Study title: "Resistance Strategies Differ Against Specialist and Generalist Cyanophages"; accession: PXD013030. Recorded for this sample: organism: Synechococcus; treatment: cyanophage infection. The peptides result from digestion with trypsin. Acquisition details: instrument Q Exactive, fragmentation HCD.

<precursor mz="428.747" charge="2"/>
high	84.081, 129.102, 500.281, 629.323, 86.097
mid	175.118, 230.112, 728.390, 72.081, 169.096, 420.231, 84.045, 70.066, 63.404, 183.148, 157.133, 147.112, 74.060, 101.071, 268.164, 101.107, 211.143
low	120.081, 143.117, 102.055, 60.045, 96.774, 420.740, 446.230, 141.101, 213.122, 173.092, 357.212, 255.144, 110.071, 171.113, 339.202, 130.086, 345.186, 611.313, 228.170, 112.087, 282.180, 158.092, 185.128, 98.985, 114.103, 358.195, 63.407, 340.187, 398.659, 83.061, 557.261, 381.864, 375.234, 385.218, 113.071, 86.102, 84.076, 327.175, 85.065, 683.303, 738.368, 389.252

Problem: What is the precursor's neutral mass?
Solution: First m/z − 1.00728, then × 2: 855.479 Da.

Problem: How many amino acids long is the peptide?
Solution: Its length is 7 residues.

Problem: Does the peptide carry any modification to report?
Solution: No, there is none to report.

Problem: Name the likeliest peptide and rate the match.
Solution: KVEPLDR
Conf.: good, 95%

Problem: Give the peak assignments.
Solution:
  70.066 imm P
  72.081 imm V
  84.045 imm E-H2O
  84.081 imm K-NH3
  86.097 imm L/I
  101.107 a1
  102.055 imm E
  112.087 imm R-NH3
  158.092 y1-NH3
  175.118 y1
  211.143 b2-NH3
  228.170 b2
  339.202 b3-H2O
  340.187 b3-NH3
  357.212 b3
  385.218 y3-H2O
  420.231 precursor-NH3++
  500.281 y4
  611.313 y5-H2O
  629.323 y5
  728.390 y6

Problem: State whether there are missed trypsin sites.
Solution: The count is 1, after K1.

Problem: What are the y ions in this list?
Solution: y1, y4, y5 and y6.

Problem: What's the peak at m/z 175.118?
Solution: The ion observed at m/z 175.118 is y1. It represents the last residue (R), charge 1+.